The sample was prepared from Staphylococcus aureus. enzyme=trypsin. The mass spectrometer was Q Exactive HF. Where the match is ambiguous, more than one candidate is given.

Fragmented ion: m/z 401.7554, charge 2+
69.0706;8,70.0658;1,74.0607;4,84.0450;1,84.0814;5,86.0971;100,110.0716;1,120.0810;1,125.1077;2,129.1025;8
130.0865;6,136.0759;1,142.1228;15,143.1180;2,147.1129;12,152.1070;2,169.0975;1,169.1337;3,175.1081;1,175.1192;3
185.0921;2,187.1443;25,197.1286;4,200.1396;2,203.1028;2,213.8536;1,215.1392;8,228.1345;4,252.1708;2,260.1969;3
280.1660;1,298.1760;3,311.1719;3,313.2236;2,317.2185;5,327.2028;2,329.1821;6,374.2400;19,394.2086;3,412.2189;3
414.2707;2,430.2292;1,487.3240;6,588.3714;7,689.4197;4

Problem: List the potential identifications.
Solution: ITTIGGIK (prob. 0.99)

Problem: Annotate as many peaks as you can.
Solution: 74.0607 -> imm T; 84.0814 -> imm K-NH3; 86.0971 -> imm L/I; 129.1025 -> y1-H2O; 130.0865 -> y1-NH3; 147.1129 -> y1; 175.1081 -> int. TT-CO; 185.0921 -> int. TT-H2O; 187.1443 -> a2; 197.1286 -> b2-H2O; 203.1028 -> int. TT; 215.1392 -> b2; 228.1345 -> int. IGG; 260.1969 -> y2; 298.1760 -> b3-H2O; 317.2185 -> y3; 329.1821 -> int. TIGG; 374.2400 -> y4; 487.3240 -> y5; 588.3714 -> y6; 689.4197 -> y7

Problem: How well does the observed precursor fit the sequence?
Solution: The calculated m/z comes out at 401.7553, for an error of +0.3 ppm.

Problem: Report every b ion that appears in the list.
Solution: b2.

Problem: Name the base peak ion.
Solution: The identity of the m/z 86.0971 peak is imm L/I: the immonium ion of leucine or isoleucine.